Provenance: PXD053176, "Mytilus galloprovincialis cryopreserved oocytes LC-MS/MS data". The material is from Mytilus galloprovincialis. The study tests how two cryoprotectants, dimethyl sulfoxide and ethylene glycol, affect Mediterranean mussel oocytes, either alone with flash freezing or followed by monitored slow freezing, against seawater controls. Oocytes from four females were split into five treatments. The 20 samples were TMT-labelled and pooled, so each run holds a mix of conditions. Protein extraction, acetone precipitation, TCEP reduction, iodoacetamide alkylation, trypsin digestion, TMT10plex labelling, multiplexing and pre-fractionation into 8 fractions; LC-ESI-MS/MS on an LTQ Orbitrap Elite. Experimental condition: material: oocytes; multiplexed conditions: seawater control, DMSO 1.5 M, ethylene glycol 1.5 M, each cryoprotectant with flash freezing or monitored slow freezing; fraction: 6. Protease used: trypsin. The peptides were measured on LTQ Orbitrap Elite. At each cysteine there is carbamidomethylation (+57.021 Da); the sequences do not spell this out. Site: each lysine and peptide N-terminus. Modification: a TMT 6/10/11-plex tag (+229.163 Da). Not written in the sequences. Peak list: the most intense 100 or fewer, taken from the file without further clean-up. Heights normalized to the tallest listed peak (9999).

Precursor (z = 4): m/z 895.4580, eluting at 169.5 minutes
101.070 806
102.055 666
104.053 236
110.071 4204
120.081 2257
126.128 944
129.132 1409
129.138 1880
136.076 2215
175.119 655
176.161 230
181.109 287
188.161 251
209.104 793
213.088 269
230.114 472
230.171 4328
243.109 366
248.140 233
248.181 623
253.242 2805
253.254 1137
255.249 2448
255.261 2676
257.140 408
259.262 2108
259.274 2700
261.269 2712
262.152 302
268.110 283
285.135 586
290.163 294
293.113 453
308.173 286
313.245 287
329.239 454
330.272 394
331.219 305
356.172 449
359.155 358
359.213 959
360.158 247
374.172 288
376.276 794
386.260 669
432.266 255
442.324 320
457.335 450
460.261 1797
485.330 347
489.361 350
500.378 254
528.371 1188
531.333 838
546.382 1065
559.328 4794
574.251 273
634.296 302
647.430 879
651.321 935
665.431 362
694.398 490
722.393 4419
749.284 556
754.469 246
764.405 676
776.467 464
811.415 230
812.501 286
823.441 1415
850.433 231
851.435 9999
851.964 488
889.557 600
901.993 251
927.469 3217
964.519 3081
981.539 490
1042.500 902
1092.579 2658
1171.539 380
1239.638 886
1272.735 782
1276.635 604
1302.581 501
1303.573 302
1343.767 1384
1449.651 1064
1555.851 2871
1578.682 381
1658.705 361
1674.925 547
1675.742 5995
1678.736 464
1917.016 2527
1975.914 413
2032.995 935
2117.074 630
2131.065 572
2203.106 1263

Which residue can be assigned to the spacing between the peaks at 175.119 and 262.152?
It works out to 87.033, which fits serine (S) (residue mass 87.032).

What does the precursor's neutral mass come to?
3577.803 Da, obtained as 4 × (m/z − 1.00728).

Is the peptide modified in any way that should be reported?
No, none to report.

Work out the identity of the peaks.
b5 851.435; y13 1675.742; b3 559.328; b4 722.393; tag ion 230.171; immonium H 110.071; y7 927.469; b6 964.519; b7 1092.579; immonium F 120.081; immonium Y 136.076; tag reporter 129.138; b2 460.261; a5 823.441; tag reporter 129.132; y16 2203.106; internal-AVK 528.371; y11 1449.651; b1 359.213; tag reporter 126.128; y5 651.321; y14 2032.995; y8 1042.500; b8 1239.638; a3 531.333; immonium Q 101.070; internal-HA 209.104; y6 764.405; immonium E 102.055; y1 175.119; internal-FH 285.135; internal-PEFMED 749.284; y10 1302.581; a4 694.398; internal-YE 293.113; internal-VK 457.335; internal-FHA 356.172; internal-FH-CO 257.140; y12 1578.682; y9 1171.539; internal-NQ 243.109; internal-HAVK 665.431; y13-NH3 1658.705; a1 331.219; y10 13C 1303.573; y2 262.152; y5-NH3 634.296; internal-PEF 374.172; internal-HA-CO 181.109; internal-HAV 308.173; a2 432.266; immonium M 104.053

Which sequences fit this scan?
ETVYEIQFHAVKPEFMEDYLNQFSR
Reliability: confident
Not ruled out: none in contention